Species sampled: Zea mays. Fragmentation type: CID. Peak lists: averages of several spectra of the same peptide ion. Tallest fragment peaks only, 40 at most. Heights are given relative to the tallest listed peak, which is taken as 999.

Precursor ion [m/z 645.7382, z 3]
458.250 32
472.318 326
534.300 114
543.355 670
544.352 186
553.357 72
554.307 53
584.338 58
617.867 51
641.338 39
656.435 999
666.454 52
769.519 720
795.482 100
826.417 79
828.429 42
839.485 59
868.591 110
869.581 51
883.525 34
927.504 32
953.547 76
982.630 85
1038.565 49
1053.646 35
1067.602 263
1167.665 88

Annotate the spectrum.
{"y4": 472.318, "y5 +A": 543.355, "y6 +L": 656.435, "y7 +L": 769.519, "y8 +V": 868.591, "y9 +N": 982.630, "y10 +A": 1053.646, "b5": 553.357, "b6 +L": 666.454, "b7 +E": 795.482, "b9 +SA": 953.547, "b10 +N": 1067.602, "b10²⁺": 534.300, "int(PTLLE)": 554.307, "int(PTLLES)": 641.338, "y5 iso1": 544.352, "y8 iso1": 869.581}

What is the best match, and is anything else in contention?
LKPTLLESANVLLAALLR (firm, 99%)